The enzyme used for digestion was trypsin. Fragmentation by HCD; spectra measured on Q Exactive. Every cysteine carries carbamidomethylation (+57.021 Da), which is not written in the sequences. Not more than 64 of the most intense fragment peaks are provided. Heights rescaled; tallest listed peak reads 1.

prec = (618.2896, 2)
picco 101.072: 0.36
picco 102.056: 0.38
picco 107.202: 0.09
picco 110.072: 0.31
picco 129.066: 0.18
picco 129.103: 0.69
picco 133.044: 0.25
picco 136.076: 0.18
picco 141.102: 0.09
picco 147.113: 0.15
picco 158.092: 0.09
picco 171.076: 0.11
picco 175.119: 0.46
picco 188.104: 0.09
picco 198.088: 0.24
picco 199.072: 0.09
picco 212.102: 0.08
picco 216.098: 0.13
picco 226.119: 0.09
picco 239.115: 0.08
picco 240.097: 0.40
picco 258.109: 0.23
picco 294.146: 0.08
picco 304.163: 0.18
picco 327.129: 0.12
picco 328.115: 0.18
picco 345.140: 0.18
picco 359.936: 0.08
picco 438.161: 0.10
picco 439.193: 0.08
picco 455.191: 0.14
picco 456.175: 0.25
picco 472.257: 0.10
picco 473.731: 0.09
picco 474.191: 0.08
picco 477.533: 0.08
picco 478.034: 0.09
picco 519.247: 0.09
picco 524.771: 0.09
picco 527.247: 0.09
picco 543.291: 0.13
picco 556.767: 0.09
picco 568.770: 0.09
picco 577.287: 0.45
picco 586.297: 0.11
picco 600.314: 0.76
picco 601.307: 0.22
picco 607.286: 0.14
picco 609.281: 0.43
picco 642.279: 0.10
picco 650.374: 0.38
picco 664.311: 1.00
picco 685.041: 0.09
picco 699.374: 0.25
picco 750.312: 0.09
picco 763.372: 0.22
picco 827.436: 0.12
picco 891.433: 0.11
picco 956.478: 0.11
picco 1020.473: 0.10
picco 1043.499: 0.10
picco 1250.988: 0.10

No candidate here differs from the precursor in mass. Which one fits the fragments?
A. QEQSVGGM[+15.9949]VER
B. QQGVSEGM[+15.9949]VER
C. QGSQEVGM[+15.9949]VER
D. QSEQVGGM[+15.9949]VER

It's D: QSEQVGGM[+15.9949]VER.

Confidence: 0.99
Fragment matches:
101.072 → a1
102.056 → immonium E
158.092 → y1-NH3
175.119 → y1
188.104 → a2
198.088 → b2-H2O
199.072 → b2-NH3
216.098 → b2
304.163 → y2
327.129 → b3-H2O
328.115 → b3-NH3
345.140 → b3
455.191 → b4-H2O
456.175 → b4-NH3
543.291 → y5-CH4SO
607.286 → y5
609.281 → parent-H2O++
664.311 → y6
699.374 → y7-CH4SO
763.372 → y7
827.436 → y8-CH4SO
891.433 → y8
956.478 → y9-CH4SO
1020.473 → y9